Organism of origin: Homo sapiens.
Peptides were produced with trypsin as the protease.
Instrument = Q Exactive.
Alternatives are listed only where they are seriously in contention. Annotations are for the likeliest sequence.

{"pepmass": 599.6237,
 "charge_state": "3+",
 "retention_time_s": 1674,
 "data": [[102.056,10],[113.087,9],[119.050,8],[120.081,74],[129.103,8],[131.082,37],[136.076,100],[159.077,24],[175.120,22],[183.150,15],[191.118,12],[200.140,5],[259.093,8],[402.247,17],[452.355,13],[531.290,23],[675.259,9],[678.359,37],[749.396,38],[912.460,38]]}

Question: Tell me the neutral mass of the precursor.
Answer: From (m/z − 1.00728) × 3 we get 1795.849 Da.

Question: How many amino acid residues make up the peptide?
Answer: It contains 16 residues.

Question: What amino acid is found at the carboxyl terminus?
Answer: R, that is, arginine.

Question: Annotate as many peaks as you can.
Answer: 175.120 is y(1) +R | 402.247 is y(3) +NL | 531.290 is y(4) +E | 678.359 is y(5) +F | 749.396 is y(6) +A | 912.460 is y(7) +Y | 159.077 is b(2) +SA | 675.259 is b(7) | 131.082 is a(2) | 259.093 is int EE | 102.056 is imm E | 120.081 is imm F | 136.076 is imm Y

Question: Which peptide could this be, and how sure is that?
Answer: SAEESNGPIYAFENLR (high)

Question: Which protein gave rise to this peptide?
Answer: Cartilage intermediate layer protein 1 (CILP, O75339), residues 885 to 900.

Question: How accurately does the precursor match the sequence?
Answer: Taking 599.6198 as the calculated m/z, the error equals +6.4 ppm.

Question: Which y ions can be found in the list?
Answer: y1, y3, y4, y5, y6 and y7.